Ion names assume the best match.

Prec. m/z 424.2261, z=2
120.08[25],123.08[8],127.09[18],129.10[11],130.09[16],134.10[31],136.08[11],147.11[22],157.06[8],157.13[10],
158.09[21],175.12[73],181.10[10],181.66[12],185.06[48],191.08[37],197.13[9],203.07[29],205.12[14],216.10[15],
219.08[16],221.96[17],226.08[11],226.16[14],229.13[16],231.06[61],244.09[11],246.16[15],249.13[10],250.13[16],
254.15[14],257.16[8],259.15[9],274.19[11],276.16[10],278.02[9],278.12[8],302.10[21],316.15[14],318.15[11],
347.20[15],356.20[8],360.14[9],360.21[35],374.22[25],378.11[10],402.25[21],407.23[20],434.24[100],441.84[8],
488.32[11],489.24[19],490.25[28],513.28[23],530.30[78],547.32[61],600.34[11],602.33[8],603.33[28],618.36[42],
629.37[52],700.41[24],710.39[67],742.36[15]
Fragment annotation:
- y1, 175.12
- y2, 274.19
- y3, 402.25
- y4, 530.30
- y5, 629.37
- y6, 700.41
- b2, 219.08
- b3, 318.15
- y1-NH3, 158.09
- y2-NH3, 257.16
- y4-NH3, 513.28
- b3-CH4SO, 254.15
- a2, 191.08
- internal-VQQ, 356.20
Likeliest peptide: M[Oxidation]AVQQVR - 0.99
Molecular formula: C34H62N12O11S
Theoretical neutral mass: 846.4382 Da
Precursor mass error: -0.6 ppm
Cleavages seen: 6 of 6
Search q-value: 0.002
Source protein: Isocitrate lyase (icl, P9WKK7)
Taxon: Mycobacterium tuberculosis
Measured neutral mass: 846.438 Da
Termini: one end was not made by the enzyme
Residues the ladder does not order: none

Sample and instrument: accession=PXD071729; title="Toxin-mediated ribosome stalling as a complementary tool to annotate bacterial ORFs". The sample was prepared from Mycobacterium tuberculosis H37Rv. Proteolytic enzyme: trypsin. Measured on Orbitrap Eclipse.